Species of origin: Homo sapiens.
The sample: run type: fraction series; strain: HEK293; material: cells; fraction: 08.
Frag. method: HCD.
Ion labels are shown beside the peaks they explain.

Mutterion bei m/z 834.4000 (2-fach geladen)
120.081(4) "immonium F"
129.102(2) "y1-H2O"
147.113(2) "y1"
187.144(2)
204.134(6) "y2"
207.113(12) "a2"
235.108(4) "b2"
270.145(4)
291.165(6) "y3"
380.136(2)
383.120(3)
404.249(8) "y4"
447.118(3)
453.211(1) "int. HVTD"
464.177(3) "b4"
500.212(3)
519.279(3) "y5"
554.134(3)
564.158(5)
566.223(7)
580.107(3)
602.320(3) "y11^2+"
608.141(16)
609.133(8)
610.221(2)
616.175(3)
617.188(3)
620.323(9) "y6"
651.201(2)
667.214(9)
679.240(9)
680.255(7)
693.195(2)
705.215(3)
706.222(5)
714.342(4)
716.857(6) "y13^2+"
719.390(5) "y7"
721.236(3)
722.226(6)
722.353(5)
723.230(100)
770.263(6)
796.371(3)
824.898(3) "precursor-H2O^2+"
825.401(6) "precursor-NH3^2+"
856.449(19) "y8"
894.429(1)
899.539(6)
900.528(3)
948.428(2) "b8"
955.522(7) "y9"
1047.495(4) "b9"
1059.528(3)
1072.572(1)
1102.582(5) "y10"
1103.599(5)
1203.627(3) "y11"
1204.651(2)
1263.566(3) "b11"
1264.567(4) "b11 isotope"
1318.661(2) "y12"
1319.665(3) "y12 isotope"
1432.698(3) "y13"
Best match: SFNDTFVHVTDLSGK picked at isotope +1
Match probability: 0.90
Mods: none; Calculated monoisotopic mass: 1665.7999 Da; From protein: Small ribosomal subunit protein uS11 (RPS14, P62263); Residues: 36-50; Organism: Homo sapiens; Neutral mass: 1666.785 Da (M+1 peak)